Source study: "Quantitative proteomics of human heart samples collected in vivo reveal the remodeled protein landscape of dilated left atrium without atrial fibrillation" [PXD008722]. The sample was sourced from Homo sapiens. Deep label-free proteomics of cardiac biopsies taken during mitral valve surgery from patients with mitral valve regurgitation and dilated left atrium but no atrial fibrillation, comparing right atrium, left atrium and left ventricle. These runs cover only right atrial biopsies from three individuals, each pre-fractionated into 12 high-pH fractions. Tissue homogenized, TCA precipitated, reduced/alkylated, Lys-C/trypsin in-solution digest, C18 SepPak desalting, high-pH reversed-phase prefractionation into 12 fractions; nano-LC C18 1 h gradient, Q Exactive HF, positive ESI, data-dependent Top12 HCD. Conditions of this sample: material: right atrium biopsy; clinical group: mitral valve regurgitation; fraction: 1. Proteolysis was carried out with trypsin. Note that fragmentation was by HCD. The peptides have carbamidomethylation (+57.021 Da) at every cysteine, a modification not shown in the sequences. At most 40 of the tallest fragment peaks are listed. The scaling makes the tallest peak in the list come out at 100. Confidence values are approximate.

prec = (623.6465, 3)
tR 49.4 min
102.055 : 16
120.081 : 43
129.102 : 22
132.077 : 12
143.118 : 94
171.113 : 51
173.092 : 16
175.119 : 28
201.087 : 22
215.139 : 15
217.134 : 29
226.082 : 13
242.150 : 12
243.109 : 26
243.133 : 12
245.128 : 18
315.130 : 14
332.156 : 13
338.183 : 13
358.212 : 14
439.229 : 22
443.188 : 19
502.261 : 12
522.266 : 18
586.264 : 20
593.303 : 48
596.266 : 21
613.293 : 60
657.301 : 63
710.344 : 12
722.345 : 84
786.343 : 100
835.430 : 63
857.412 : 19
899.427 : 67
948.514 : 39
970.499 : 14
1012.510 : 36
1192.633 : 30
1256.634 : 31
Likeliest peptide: AVAENQPFLIEAM[+15.9949]TYR, firm, 99%
Modified residues: oxidation on M13 | Theoretical neutral mass: 1867.9138 Da | Precursor mass error: +2.1 ppm | Explained intensity: 94% | Backbone bonds with an ion: 12 of 15 | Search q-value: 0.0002 | Protein's organism: Homo sapiens | Measured neutral mass: 1867.918 Da | Residues whose order the peaks leave open: A1-V2, E4-Q6
Assigned peaks:
  102.055 imm(E)
  120.081 imm(F)
  143.118 a2
  171.113 b2
  173.092 AE-CO internal
  175.119 y1
  201.087 AE internal
  215.139 IE-CO internal
  217.134 PF-CO internal
  242.150 b3
  243.109 NQ internal
  243.133 IE internal
  245.128 PF internal
  315.130 AEN internal
  338.183 y2
  358.212 PFL internal
  439.229 y3
  443.188 AENQ internal
  522.266 y4-CH4SO
  586.264 y4
  593.303 y5-CH4SO
  596.266 b6-NH3
  613.293 b6
  657.301 y5
  710.344 b7
  722.345 y6-CH4SO
  786.343 y6
  835.430 y7-CH4SO
  857.412 b8
  899.427 y7
  948.514 y8-CH4SO
  970.499 b9
  1012.510 y8
  1192.633 y10-CH4SO
  1256.634 y10